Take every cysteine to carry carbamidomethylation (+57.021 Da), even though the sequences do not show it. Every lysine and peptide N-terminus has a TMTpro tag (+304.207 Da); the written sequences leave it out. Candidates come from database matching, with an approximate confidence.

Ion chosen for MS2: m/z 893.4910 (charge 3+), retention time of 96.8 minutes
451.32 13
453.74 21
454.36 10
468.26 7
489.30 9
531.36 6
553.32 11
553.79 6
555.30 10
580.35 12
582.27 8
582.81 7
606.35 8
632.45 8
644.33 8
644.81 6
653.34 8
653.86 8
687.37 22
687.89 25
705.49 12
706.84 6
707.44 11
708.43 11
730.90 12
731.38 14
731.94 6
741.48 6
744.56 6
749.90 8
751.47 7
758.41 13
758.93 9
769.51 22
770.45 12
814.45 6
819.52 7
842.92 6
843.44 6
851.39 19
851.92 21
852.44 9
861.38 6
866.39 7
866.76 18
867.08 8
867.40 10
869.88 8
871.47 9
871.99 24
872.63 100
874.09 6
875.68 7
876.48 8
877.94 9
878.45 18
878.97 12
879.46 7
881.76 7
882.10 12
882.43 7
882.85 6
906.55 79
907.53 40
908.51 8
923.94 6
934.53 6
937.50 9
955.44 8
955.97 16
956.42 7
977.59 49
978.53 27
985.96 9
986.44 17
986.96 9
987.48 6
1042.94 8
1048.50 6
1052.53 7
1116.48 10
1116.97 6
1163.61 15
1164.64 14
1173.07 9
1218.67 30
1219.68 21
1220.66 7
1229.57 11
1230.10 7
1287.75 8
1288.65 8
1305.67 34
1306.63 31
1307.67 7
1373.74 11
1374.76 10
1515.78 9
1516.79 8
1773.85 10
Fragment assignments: y13++ 872.63 | y5 906.55 | y6 977.59 | y5 13C 907.53 | b10 1305.67 | b10 13C 1306.63 | b9 1218.67 | y6 13C 978.53 | y9++ 687.89 | b9 13C 1219.68 | y5++ 453.74 | b13++ 851.92 | y7 1163.61 | y10++ 731.38 | y1 451.32 | b12++ 758.41 | y2 580.35 | b4 705.49 | y3 708.43 | y9 1373.74 | y9 13C 1374.76 | b12 1515.78 | b2-H2O or y6++ 489.30 | b14-H2O++ 877.94 | b16++ 985.96 | b10++ 653.34 | b3 606.35 | b10-H2O++ 644.33 | b12 13C 1516.79 | b10-H2O 1287.75 | b5 819.52 | b7 1048.50 | b6 934.53
Call: TTVVNDNGLSPIWAPTQEK
How sure: 99%
Calculated monoisotopic mass: 2677.4572 Da | Share of listed intensity explained: 52% | Bond coverage: 13 of 18 | Residues the ladder does not order: T1-V3, G8-L9, P11-I12, P15-T16

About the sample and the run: Source organism: Homo sapiens. Sample details: strain: Ramos; material: cells; extract: streptavidin enrichment of probe-labelled proteins (protein-directed ABPP); method: TMT multiplex, MS3, Orbitrap; multiplexed conditions: DMSO or competitors FWG-1A, FWG-1B, FWG-2A, FWG-2B (50 µM, 3 h) followed by alkyne probes FWG-3A, FWG-3B, FWG-4A, FWG-4B (10 µM, 1 h); fraction: 08. Cleavage enzyme: trypsin. Frag. method: CID. Fragment tolerance: 0.5 m/z.